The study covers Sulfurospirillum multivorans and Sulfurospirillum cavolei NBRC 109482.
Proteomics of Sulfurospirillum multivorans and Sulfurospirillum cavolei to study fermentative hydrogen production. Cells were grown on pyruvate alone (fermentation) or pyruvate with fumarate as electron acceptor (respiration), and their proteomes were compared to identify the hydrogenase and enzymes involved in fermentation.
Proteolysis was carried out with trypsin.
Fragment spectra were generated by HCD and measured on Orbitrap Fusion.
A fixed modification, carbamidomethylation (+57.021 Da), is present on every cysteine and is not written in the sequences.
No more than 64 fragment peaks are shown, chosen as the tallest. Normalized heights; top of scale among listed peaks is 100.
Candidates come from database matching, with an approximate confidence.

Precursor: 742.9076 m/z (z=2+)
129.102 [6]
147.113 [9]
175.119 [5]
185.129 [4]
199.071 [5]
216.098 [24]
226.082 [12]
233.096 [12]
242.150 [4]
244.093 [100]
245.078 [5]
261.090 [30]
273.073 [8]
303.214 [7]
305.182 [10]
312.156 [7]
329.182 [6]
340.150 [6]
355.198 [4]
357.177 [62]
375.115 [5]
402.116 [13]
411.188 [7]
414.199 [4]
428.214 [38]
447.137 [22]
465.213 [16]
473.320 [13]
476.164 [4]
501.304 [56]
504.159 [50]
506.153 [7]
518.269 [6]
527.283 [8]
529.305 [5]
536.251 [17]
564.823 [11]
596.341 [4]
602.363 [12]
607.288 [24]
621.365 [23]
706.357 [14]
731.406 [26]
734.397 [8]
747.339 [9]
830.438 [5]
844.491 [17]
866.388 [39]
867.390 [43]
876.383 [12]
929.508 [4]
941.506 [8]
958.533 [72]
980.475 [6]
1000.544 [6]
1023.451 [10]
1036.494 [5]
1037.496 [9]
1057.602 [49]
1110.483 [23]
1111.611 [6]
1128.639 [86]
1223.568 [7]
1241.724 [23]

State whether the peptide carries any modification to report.
Negative.

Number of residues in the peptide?
13 amino acid residues.

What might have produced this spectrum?
NEIAVNIEEGIRK
Estimated confidence: very high, 99%

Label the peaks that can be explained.
b2 244.09; y10 1128.64; y8 958.53; b3 357.18; y9 1057.60; b4 428.21; y6 731.41; a2 216.10; y11 1241.72; y11++ 621.37; y7 844.49; y4 473.32; b2-H2O 226.08; y5 602.36; y10++ 564.82; y1 147.11; b5 527.28; precursor-NH3++ 734.40; y8-NH3 941.51; y2 303.21; b4-NH3 411.19; y10-NH3 1111.61; y1-H2O 129.10; a3 329.18; b3-NH3 340.15; y9++ 529.31; int IA 185.13

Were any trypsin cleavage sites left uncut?
1 missed, following R12.

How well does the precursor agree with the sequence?
That is an error of +0.8 ppm, since the calculated m/z is 742.9070.